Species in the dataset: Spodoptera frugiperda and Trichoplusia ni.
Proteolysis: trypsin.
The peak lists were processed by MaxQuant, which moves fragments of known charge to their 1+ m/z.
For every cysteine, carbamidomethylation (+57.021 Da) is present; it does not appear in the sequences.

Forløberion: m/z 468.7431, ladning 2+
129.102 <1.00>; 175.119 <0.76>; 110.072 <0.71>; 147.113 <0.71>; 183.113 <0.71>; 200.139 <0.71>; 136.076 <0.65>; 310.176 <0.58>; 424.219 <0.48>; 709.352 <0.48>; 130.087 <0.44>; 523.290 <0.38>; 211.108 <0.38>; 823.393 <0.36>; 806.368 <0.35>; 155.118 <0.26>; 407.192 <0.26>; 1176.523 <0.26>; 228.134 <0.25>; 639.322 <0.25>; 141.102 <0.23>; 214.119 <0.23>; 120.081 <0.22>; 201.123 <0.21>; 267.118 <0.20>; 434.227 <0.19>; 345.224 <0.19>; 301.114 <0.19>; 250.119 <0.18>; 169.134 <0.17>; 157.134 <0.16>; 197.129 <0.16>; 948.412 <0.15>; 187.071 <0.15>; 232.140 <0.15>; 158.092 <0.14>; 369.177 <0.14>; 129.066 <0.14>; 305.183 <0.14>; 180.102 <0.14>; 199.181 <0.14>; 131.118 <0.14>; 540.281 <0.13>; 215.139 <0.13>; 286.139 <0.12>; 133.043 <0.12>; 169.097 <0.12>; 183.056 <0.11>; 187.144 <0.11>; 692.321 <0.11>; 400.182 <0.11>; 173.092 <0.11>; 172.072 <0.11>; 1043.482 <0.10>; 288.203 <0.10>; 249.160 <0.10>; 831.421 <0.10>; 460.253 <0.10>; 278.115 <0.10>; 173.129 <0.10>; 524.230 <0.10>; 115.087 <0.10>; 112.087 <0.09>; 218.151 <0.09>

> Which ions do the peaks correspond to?
147.113,y(1) +K
310.176,y(2) +Y
424.219,y(3) +N
523.290,y(4) +V
709.352,y(6) +GE
823.393,y(7) +N
228.134,b(2) +LN
129.102,y(1)-H2O
130.087,y(1)-NH3
407.192,y(3)-NH3
692.321,y(6)-NH3
806.368,y(7)-NH3
211.108,b(2)-NH3
200.139,a(2)
286.139,GEV internal
301.114,NGE internal
400.182,NGEV internal
136.076,Y immonium

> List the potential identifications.
LNGEVNYK, firm

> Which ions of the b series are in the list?
b2.

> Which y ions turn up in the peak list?
y1, y2, y3, y4, y6 and y7.